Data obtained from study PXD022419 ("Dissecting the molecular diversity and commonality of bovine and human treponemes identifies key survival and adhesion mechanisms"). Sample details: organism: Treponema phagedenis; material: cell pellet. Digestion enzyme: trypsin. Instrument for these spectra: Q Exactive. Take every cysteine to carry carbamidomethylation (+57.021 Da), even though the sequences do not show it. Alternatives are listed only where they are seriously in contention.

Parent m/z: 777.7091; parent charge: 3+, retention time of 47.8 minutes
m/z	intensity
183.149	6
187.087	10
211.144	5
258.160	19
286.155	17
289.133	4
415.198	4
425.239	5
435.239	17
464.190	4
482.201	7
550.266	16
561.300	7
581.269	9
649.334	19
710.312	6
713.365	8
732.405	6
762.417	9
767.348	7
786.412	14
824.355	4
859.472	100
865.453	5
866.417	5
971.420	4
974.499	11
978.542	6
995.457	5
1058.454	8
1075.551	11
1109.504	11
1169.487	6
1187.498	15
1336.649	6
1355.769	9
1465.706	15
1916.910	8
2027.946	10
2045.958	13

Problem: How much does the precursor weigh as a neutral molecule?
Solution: 2330.105 Da [(m/z − 1.00728) × 3].

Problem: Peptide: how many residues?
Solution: The peptide is 20 residues long.

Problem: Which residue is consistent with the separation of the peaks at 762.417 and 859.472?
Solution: Delta = 97.055; match: proline (P) (residue mass 97.053).

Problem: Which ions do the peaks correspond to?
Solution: 435.239 = y3 +CKK | 550.266 = y4 +D | 649.334 = y5 +V | 762.417 = y6 +L | 859.472 = y7 +P | 974.499 = y8 +D | 1075.551 = y9 +T | 1336.649 = y11 +NF | 1465.706 = y12 +E | 1916.910 = y17 | 2045.958 = y18 +E | 286.155 = b2 +VW | 415.198 = b3 +E | 767.348 = b7 | 866.417 = b8 +V | 995.457 = b9 +E | 1109.504 = b10 +N | 2027.946 = y18-18 | 258.160 = a2 | 183.149 = int PL-28 | 211.144 = int PL | 289.133 = int CK | 425.239 = int DPLV | 713.365 = int PLVDCK

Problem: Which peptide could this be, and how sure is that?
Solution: VWEASGHVENFTDPLVDCKK 99%

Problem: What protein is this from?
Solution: Glycine--tRNA ligase (glyQS, A0A0B7GZ58, Treponema phagedenis), residues 78 to 97; number of other genes with the same peptide: 2.

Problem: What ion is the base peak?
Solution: m/z 859.472 is identified as y7, representing the last 7 residues (PLVDCKK), charge 1+.